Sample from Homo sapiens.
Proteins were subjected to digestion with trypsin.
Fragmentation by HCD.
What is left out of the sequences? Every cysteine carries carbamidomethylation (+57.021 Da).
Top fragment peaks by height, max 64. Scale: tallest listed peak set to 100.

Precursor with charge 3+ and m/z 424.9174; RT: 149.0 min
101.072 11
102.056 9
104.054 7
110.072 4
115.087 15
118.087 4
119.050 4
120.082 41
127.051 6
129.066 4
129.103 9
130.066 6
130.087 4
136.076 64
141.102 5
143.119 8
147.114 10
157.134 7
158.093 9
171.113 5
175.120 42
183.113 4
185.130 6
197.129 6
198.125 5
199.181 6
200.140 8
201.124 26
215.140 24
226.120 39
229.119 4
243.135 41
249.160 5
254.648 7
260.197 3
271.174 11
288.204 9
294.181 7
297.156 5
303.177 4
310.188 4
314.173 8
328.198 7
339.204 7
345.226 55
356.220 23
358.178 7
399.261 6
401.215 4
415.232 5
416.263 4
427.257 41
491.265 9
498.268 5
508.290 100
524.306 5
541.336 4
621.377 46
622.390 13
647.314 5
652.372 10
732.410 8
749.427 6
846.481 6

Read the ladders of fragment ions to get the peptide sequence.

A precursor at m/z 424.9174 with charge 3+ means a neutral mass of 1271.730 Da.

The y series is read from the C-terminus and starts from water plus a proton (19.018):
y1 175.120: +156.102 = R
y2 288.204: +113.084 = L/I
y3 345.226: +57.022 = G
y4 508.290: +163.064 = Y
y5 621.377: +113.087 = L/I
y6 749.427: +128.050 = Q
y7 846.481: +97.054 = P
MH+ - last y ion: 426.26 = an unresolved gap

Stepping through the b ions from the N-terminus, beginning from a proton (1.007):
b2 243.135: +242.128 = a gap (could be E + L/I, or K + N, in either order)
b3 356.220: +113.085 = L/I
b4 427.257: +71.037 = A
b5 524.306: +97.049 = P
b6 652.372: +128.066 = Q

Reading, N- to C-terminus: <242.128>LAPQLYGLR (unresolved stretches are given as masses). Mass does not tell L from I, so L stands for either.

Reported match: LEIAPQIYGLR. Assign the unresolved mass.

- LE: calculated 242.127, observed 242.128
The whole peptide comes to 1271.724 Da, against 1271.730 measured.

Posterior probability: 0.99
Fragment annotation: imm Q = 101.072, imm E = 102.056, imm Y = 136.076, int GL-CO = 143.119, int IA-CO = 157.134, y1-NH3 = 158.093, int GL = 171.113, y1 = 175.120, int IA = 185.130, int PQ-CO = 198.125, a2 = 215.140, int PQ = 226.120, b2 = 243.135, y4++ = 254.648, y2-NH3 = 271.174, y2 = 288.204, int APQ = 297.156, int EIA = 314.173, y3-NH3 = 328.198, int PQI = 339.204, y3 = 345.226, b3 = 356.220, a4 = 399.261, y7-NH3++ = 415.232, b4 = 427.257, y4-NH3 = 491.265, y4 = 508.290, b5 = 524.306, y5 = 621.377, b6 = 652.372, y6-NH3 = 732.410, y6 = 749.427, y7 = 846.481